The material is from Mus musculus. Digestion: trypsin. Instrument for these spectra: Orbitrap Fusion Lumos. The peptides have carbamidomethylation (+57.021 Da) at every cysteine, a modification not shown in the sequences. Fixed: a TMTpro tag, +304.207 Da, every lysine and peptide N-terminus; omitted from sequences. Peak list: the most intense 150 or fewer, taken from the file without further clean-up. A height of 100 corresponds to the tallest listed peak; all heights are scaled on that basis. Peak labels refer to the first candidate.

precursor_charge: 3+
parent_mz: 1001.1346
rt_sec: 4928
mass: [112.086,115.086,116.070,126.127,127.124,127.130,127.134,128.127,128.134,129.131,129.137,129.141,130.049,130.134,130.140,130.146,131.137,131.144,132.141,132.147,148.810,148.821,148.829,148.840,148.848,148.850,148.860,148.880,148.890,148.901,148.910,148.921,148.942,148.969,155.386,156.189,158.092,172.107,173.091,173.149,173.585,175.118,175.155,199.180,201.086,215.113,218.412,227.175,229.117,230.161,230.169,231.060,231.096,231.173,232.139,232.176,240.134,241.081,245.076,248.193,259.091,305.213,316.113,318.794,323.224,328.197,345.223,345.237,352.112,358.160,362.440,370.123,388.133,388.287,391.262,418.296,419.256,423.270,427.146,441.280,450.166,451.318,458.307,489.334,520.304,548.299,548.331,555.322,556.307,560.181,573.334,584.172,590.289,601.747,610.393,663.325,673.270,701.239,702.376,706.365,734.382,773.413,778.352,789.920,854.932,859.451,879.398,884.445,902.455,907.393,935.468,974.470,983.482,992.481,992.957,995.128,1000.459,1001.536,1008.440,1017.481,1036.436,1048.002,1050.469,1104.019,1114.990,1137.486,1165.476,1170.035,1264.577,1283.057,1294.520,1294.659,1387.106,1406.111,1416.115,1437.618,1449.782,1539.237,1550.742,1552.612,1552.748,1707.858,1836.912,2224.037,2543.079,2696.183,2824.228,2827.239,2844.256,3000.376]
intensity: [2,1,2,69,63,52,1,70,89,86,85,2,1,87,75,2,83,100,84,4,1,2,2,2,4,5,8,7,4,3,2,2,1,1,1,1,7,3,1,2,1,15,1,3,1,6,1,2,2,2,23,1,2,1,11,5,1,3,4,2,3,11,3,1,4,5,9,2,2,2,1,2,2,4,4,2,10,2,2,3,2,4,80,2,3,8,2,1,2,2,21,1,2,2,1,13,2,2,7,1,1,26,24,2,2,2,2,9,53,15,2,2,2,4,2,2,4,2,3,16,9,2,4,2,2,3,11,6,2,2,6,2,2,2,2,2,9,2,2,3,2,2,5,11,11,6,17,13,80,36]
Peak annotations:
reporter	131.144
reporter	128.134
reporter	130.134
reporter	129.131
reporter	129.137
reporter	132.141
reporter	131.137
y_4	458.307
reporter	130.140
reporter	128.127
reporter	126.127
reporter	127.124
y_8	902.455
reporter	127.130
y_7	773.413
b_4	778.352
y_5	573.334
y_9	1017.481
y_1	175.118
b_5	907.393
b_3	663.325
y_2	232.139
y_16	2224.037
b_7	1165.476
whole tag	305.213
b_1	419.256
y_10	1449.782
y_3	345.223
y_8-H2O	884.445
b_6	1036.436
b_2	548.299
y_6	702.376
y_1-NH3	158.092
y_17++	1170.035
b_8	1294.520
y_2-NH3	215.113
y_13	1836.912
y_3-NH3	328.197
int. ED	245.076
reporter	132.147
a_1	391.262
b_12++	1050.469
int. DEA	316.113
int. EE	259.091
a_6	1008.440
b_10	1552.612
int. LL-CO	199.180
y_4-NH3	441.280
a_7	1137.486
int. EE-H2O	241.081
a_2	520.304
y_12	1707.858
y_14++	983.482
b_13++	1114.990
precursor-H2O+++	995.128
y_14-H2O++	974.470
imm R-NH3	112.086
b_11++	992.957
a_5	879.398
int. LL	227.175
int. EEE-H2O	370.123
y_15++	1048.002
int. EE-CO	231.096
y_11++	789.920
y_19-H2O++	1283.057
reporter	130.146
reporter	129.141
int. KD	548.331
int. DL	229.117
int. EDL	358.160
y_5-NH3	556.307
int. EEE	388.133
reporter	127.134
y_5-H2O	555.322
int. DD	231.060
int. EA	201.086
int. EA-CO	173.091
Candidate: NEDDEEEEEEKDEAEDLLGR, 0.99
Modified residues: only the fixed ones
Elemental formula: C110[13C]14H195N27[15N]4O54
Calculated mass: 3000.3817 Da
Cleavages seen: 19 of 19